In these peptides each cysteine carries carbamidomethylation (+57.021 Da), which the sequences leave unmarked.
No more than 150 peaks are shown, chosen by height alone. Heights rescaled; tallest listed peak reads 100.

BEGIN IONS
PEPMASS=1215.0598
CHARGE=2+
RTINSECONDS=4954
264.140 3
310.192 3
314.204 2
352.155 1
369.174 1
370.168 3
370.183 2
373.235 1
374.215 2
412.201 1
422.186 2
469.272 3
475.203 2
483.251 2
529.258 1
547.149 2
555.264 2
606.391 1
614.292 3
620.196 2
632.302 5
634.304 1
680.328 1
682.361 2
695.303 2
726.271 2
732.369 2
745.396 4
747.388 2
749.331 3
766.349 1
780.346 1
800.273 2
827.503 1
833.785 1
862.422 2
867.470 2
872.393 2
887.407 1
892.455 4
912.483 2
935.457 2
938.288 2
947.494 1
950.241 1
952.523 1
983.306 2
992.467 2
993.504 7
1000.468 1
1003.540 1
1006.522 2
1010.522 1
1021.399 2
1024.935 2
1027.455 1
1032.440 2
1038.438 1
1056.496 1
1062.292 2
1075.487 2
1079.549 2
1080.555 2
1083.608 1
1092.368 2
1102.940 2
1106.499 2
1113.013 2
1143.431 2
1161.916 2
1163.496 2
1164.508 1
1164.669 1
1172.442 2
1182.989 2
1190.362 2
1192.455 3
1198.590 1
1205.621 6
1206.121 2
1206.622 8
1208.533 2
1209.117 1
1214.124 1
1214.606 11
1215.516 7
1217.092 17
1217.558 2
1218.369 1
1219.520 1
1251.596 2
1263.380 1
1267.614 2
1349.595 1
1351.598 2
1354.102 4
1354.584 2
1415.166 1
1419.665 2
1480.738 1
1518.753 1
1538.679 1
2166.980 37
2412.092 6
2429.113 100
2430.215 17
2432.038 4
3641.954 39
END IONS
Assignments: [(749.331, "y6"), (862.422, "y7 +L"), (1106.499, "y9 +DE"), (1163.496, "y10 +G"), (1349.595, "y11 +W"), (2166.980, "y19"), (632.302, "b6"), (745.396, "b7 +L"), (892.455, "b8 +F"), (993.504, "b9 +T"), (1075.487, "y19-NH3++"), (614.292, "b6-H2O"), (2429.113, "parent"), (1164.508, "y10 isotope")]
Candidate: VYPNSALFTSWGDELSEEEQK [secure]
Chemical formula: C108H157N25O39
Intensity explained: 40%
Bonds covered: 10 of 20
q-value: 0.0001
Observed mass: 2428.105 Da
Order not fixed by the main ion series: V1-Y2, P3-A6, D13-E14, S16-K21

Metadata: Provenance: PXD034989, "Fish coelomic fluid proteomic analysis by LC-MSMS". Digested with trypsin. Analysis was carried out on timsTOF Pro.